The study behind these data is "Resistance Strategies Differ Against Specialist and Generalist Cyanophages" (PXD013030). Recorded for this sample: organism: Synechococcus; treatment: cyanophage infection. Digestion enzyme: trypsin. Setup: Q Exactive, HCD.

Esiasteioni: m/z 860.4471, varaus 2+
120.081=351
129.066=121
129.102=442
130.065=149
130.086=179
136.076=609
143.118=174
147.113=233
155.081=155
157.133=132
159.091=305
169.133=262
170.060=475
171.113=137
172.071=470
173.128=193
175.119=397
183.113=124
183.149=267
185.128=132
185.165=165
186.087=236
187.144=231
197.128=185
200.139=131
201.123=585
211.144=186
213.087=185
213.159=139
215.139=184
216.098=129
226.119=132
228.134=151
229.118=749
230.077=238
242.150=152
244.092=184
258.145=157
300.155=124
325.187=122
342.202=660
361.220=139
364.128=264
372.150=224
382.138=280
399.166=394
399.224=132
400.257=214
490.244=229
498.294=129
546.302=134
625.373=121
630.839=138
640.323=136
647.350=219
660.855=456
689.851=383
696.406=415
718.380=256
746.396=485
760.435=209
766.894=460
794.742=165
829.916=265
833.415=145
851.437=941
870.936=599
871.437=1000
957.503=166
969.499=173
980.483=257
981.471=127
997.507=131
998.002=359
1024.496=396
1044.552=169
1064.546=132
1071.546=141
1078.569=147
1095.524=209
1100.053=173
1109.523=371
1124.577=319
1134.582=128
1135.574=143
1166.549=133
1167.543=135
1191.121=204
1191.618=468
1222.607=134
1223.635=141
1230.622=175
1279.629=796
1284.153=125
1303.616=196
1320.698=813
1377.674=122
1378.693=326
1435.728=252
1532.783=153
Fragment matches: 147.113 y1 | 400.257 y4 | 625.373 y6 | 696.406 y7 | 833.415 y8 | 980.483 y9 | 1109.523 y10 | 1222.607 y11 | 1279.629 y12 | 640.323 y12++ | 1378.693 y13 | 689.851 y13++ | 746.396 y14++ | 229.118 b2 | 342.202 b3 | 498.294 b5 | 1024.496 b9 | 1095.524 b10 | 1377.674 b13 | 129.102 y1-H2O | 130.086 y1-NH3 | 1303.616 b12-NH3 | 201.123 a2 | 851.437 p-H2O++ | 300.155 internal GIE | 399.224 internal VGIE | 120.081 imm F
Best candidate: EVLVGIEFDAPQGPVK plus a sodium ion in place of a proton (+21.982 Da), site not determined [high, 90%]
Observed mass: 1718.880 Da